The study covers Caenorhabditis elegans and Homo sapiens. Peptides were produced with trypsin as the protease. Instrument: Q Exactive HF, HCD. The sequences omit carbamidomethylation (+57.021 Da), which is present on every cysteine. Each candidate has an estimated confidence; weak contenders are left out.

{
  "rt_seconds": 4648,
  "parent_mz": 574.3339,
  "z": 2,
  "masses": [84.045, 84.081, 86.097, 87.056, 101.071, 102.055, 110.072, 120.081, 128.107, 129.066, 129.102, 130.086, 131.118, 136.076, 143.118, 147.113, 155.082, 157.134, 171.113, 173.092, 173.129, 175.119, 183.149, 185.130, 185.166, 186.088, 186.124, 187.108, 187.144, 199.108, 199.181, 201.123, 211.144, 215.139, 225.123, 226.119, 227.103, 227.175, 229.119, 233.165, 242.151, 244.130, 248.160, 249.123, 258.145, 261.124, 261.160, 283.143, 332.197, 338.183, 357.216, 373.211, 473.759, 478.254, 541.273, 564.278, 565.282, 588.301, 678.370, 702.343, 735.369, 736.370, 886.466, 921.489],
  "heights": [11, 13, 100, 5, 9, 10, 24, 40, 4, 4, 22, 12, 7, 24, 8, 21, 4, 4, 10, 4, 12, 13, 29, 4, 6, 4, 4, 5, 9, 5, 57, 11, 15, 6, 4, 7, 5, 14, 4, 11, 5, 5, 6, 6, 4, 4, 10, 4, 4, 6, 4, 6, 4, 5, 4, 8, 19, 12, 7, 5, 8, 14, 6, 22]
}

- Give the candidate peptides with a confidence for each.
    LIGSVISTETK (very high)

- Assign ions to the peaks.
  Imm-E-H2O: 84.045
Imm-K-NH3: 84.081
Imm-L/I: 86.097
Imm-E: 102.055
y1-H2O: 129.102
y1-NH3: 130.086
y1: 147.113
a2: 199.181
internal-GSV-H2O: 226.119
b2: 227.175
internal-GSV: 244.130
y2: 248.160
internal-IGS: 258.145
y5²⁺: 283.143
internal-IGSV: 357.216
y4: 478.254
y5: 565.282
y6: 678.370
y9: 921.489

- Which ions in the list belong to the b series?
  b2.

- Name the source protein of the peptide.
  DFDF domain-containing protein (edc-3, Q21740, Caenorhabditis elegans), residues 5 to 15.